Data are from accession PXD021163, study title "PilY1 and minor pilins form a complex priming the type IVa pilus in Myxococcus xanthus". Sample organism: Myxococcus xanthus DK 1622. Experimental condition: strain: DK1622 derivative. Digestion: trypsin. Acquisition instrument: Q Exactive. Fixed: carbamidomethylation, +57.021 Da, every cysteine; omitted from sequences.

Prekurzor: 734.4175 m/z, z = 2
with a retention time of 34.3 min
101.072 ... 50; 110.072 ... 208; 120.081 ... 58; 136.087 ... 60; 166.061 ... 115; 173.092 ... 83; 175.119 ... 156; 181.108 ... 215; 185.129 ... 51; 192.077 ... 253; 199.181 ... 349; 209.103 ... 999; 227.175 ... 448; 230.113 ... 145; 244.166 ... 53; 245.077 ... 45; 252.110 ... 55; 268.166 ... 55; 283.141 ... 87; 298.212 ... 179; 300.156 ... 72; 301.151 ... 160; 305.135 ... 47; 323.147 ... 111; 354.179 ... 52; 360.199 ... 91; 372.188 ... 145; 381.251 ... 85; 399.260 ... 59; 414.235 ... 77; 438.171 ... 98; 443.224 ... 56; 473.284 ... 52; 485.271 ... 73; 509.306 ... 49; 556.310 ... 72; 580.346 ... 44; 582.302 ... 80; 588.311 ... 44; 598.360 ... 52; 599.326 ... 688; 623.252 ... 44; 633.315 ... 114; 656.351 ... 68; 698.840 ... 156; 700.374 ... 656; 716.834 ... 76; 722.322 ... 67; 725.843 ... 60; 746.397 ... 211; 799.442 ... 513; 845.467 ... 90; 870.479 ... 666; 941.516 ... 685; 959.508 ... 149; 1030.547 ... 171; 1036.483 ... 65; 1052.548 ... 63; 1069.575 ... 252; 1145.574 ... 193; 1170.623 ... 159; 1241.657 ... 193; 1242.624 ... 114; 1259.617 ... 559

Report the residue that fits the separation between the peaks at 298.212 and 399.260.
The residue matching the gap of 101.048 is threonine (T), residue mass 101.048.

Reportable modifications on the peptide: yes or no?
None to report.

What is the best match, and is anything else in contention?
ILATQAAVTPGAQAR
Confidence: 99%

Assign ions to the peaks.
immonium Q 101.072
AT internal 173.092
y1 175.119
LA internal 185.129
a2 199.181
b2 227.175
TQ internal 230.113
ATQ-H2O internal 283.141
b3 298.212
ATQ internal 301.151
PGAQ internal 354.179
ATQA internal 372.188
b4-H2O 381.251
b4 399.260
LATQ internal 414.235
b5-H2O 509.306
b6-H2O 580.346
y6-NH3 582.302
b6 598.360
y6 599.326
y7 700.374
y8 799.442
y9 870.479
y10 941.516
y11-NH3 1052.548
y11 1069.575
y12 1170.623
y13 1241.657